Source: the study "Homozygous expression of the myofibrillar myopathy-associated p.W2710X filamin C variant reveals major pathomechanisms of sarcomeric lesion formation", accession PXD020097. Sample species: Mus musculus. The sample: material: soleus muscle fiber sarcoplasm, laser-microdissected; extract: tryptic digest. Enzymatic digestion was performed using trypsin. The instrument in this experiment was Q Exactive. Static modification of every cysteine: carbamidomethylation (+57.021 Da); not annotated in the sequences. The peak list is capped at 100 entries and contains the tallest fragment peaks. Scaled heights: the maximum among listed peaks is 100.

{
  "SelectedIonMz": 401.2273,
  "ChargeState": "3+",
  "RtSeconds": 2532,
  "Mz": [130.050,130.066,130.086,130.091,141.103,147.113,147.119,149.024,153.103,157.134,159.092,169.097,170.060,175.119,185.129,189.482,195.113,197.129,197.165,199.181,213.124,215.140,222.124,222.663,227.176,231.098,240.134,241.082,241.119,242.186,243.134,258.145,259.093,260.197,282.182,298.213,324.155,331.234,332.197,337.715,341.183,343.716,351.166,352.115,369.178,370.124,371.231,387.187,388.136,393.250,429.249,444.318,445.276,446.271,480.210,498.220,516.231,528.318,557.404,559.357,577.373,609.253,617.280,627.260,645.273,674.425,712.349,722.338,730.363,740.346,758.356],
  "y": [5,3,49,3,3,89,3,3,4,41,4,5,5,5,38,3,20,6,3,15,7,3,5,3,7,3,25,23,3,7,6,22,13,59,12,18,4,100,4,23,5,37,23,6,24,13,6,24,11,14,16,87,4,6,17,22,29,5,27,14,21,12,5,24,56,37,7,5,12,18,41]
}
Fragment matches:
  130.086 y1-NH3
  147.113 y1
  157.134 IA-CO internal
  185.129 IA internal
  199.181 LI-CO internal
  215.140 EL-CO internal
  222.663 y4^2
  227.176 LI internal
  231.098 EE-CO internal
  240.134 b2-H2O
  241.082 EE-H2O internal
  241.119 b2-NH3
  242.186 y2-H2O
  243.134 EL internal
  258.145 b2
  259.093 EE internal
  260.197 y2
  298.213 LIA internal
  331.234 y3
  369.178 b3-H2O
  370.124 EEE-H2O internal
  387.187 b3
  388.136 EEE internal
  444.318 y4
  498.220 b4-H2O
  516.231 b4
  557.404 y5
  617.280 a5
  627.260 b5-H2O
  645.273 b5
  730.363 a6
  740.346 b6-H2O
  758.356 b6
Suggested sequence: KEEEELIALK, probability 0.98
Modifications: none; Theoretical neutral mass: 1200.6602 Da; Precursor error: -0.1 ppm; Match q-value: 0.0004; Measured neutral mass: 1200.660 Da; Order not fixed by the main ion series: K1-E2